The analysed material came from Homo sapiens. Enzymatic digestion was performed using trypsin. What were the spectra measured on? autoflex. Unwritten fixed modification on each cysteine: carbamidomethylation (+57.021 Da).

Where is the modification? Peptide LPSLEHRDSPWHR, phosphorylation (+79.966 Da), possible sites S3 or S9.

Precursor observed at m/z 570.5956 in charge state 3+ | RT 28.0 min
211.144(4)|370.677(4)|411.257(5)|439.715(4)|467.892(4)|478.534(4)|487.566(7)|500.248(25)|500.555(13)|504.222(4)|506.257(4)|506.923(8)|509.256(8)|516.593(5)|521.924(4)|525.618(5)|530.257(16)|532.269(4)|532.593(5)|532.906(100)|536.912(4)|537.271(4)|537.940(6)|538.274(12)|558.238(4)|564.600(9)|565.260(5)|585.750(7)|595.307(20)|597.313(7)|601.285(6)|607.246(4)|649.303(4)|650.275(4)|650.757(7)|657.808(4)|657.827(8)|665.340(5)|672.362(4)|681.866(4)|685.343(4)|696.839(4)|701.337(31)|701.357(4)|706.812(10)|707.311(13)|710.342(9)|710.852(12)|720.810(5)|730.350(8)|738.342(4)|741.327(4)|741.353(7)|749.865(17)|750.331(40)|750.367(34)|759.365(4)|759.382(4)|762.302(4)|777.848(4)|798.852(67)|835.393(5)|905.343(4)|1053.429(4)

On the basis of b4 at 411.257, y8++ at 585.750 and y10++ at 706.812, the site that fits is S9, not S3. The modification is on S9: LPSLEHRDS[+79.9663]PWHR.

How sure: 99%
Marked peaks: [(211.144, "b2"), (411.257, "b4"), (500.555, "y11+++"), (509.256, "b9-H3PO4++"), (532.906, "y12+++"), (537.940, "parent-H3PO4+++"), (538.274, "parent-H3PO4+++ 13C"), (558.238, "b9++"), (564.600, "parent-H2O+++"), (585.750, "y8++"), (595.307, "y4"), (601.285, "y9-H3PO4++"), (650.275, "y9++"), (657.827, "y10-H3PO4++"), (701.337, "y11-H3PO4++"), (706.812, "y10++"), (707.311, "y10++ 13C"), (741.327, "y11-H2O++"), (749.865, "y12-H3PO4++"), (750.331, "y11++"), (762.302, "y5"), (798.852, "y12++")]